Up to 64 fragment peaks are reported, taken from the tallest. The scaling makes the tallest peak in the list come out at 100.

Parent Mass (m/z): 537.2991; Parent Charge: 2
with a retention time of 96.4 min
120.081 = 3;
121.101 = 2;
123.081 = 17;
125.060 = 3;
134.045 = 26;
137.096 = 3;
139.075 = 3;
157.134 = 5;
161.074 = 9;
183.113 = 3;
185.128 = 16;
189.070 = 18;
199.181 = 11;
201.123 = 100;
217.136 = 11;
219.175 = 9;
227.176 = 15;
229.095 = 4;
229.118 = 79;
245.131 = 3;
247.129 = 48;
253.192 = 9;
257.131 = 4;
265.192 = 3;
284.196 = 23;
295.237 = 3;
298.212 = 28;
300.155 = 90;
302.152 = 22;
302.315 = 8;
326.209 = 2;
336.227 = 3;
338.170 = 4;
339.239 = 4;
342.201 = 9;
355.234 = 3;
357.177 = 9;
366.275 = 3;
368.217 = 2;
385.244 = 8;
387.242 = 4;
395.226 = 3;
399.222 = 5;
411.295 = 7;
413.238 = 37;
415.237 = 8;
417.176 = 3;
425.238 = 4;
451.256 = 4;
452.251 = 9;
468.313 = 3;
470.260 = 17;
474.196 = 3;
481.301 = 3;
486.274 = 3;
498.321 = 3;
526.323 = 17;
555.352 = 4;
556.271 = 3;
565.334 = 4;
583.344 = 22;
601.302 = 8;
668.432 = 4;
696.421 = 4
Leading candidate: DLAILLGMLD
Probability correct: 98%
PTMs: none
Elemental formula: C48H84N10O15S
From protein: Peroxiredoxin-6 (Prdx6, O08709)
Species: Mus musculus
Measured neutral mass: 1072.584 Da
Peak assignments:
| m/z | ion |
|---|---|
| 134.045 | y(1) +D |
| 247.129 | y(2) +L |
| 229.118 | b(2) +DL |
| 300.155 | b(3) +A |
| 413.238 | b(4) +I |
| 526.323 | b(5) +L |
| 417.176 | y(4)-H2O |
| 395.226 | b(4)-H2O |
| 201.123 | a(2) |
| 385.244 | a(4) |
| 157.134 | int LA-CO |
| 161.074 | int GM-CO |
| 185.128 | int LA |
| 189.070 | int GM |
| 199.181 | int IL-CO |
| 217.136 | int ML-CO |
| 227.176 | int IL |
| 245.131 | int ML |
| 284.196 | int LLG |
| 298.212 | int LAI |
| 302.152 | int LGM |
| 411.295 | int LAIL |
| 415.237 | int LLGM |

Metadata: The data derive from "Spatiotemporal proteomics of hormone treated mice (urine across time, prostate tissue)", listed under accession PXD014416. Sample origin: Mus musculus. Sample details: material: prostate; treatment: untreated; time: 8 weeks. Digestion of the proteins employed trypsin. Acquired on Q Exactive with HCD.